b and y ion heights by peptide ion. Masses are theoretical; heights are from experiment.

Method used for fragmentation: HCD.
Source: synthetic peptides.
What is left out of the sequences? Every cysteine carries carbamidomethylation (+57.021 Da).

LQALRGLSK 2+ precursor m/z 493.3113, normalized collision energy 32
147.113 14 y1
234.145 16 y2
242.150 30 b2
313.187 7 b3
320.200 1 b6++
347.229 1 y3
372.740 3 y7++
376.742 1 b7++
404.250 3 y4
420.259 1 b8++
436.769 32 y8++
560.352 6 y5
582.372 3 b5
639.394 3 b6
673.436 14 y6
744.473 100 y7
752.478 14 b7
839.510 12 b8
872.531 21 y8

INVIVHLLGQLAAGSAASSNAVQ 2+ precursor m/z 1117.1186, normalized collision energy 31
147.076 52 y1
228.134 18 b2
246.145 47 y2
327.203 15 b3
440.287 14 b4
671.914 18 b13++
676.414 62 b6
789.498 100 b7
902.582 79 b8
959.604 14 b9
994.550 42 b21++
1087.662 37 b10
1200.746 62 b11
1271.783 60 b12
1342.821 51 b13
1399.842 18 b14
1486.874 26 b15
1557.911 14 b16
1628.948 34 b17
1715.980 13 b18

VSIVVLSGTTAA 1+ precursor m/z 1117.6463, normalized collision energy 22
262.140 3 y3
300.192 8 b3
399.260 37 b4
498.329 56 b5
507.241 26 y6
611.413 88 b6
620.325 72 y7
698.445 58 b7
719.393 35 y8
755.466 41 b8
818.462 8 y9
856.514 77 b9
957.562 37 b10
1028.599 100 b11

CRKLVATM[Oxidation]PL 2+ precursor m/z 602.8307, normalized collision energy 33
132.102 1 y1
229.155 100 y2
317.139 2 b2
376.190 5 y3
415.239 2 b7++
445.234 3 b3
488.757 7 b8++
537.283 3 b9++
558.318 5 b4
657.386 11 b5
728.424 10 b6
829.471 9 b7
976.507 42 b8

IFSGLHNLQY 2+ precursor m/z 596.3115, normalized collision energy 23
182.081 43 y1
261.160 54 b2
310.140 13 y2
348.192 7 b3
385.203 1 b7++
405.213 1 b4
423.224 1 y3
441.745 8 b8++
466.235 2 y8++
505.775 69 b9++
518.297 1 b5
537.267 2 y4
539.769 5 y9++
655.356 4 b6
674.326 6 y5
769.399 9 b7
787.410 2 y6
844.431 10 y7
882.483 47 b8
931.463 100 y8
1010.542 57 b9
1078.532 18 y9

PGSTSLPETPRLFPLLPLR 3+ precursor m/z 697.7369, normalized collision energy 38
155.081 42 b2
175.119 74 y1
242.114 21 b3
385.256 17 y3
611.395 27 y10++
661.919 14 y11++
708.477 30 y6
774.967 100 y13++
831.509 18 y14++
875.025 38 y15++
925.549 22 y16++
969.065 47 y17++
997.575 91 y18++

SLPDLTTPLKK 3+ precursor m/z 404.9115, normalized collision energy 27
147.113 11 y1
201.123 24 b2
243.176 7 y4++
275.208 7 y2
388.292 3 y3
400.766 3 y7++
458.279 8 y8++
485.345 24 y4
506.806 100 y9++
586.392 11 y5
687.440 21 y6
800.524 25 y7
915.551 28 y8